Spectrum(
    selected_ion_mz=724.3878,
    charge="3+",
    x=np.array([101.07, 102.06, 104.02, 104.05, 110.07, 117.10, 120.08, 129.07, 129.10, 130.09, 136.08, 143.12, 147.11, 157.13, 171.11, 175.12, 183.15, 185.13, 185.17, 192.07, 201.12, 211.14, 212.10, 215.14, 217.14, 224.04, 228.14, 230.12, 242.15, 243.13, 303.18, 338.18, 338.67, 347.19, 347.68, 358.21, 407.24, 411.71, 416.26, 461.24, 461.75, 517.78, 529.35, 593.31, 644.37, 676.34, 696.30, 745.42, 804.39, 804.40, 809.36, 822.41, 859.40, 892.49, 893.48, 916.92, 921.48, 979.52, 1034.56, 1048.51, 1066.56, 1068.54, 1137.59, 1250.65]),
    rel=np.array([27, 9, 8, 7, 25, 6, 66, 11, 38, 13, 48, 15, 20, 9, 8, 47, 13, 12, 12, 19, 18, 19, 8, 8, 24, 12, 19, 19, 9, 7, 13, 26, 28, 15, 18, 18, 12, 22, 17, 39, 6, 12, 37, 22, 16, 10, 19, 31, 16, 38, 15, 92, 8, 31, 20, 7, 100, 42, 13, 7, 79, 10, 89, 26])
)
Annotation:
921.48: b9
822.41: b8
1137.59: y10
1066.56: y9
120.08: imm(F)
175.12: y1
979.52: y8
461.24: b9^2
804.40: b8-H2O
529.35: y4
892.49: y7
745.42: y6
338.67: b7-H2O^2
101.07: imm(Q)
110.07: imm(H)
593.31: b6
411.71: b8^2
893.48: a9
230.12: TQ internal
228.14: QV internal
347.68: b7^2
416.26: y3
644.37: y5
143.12: GI-CO internal
303.18: y2
1034.56: b10
185.13: IA internal
407.24: b4
517.78: b10^2
676.34: b7-H2O
102.06: imm(E)
157.13: IA-CO internal
242.15: IQ internal
171.11: GI internal
212.10: TQ-H2O internal
Rank 1: HGIVGETQVIASSFTDLIQR (prob. 0.99)
Modified residues: none
Elemental formula: C95H155N27O31
Error: +1.5 ppm
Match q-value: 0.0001
From protein: Immunity protein YokJ (yokJ, O31997)
Taxon: Bacillus subtilis
Observed mass: 2170.142 Da
Residues whose order the peaks leave open: H1-V4, G5-E6

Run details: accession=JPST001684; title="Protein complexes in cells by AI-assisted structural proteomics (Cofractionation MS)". Source organism: Bacillus subtilis subsp. subtilis str. 168. Recorded for this sample: strain: 168. The protease used was trypsin. Instrument | Q Exactive.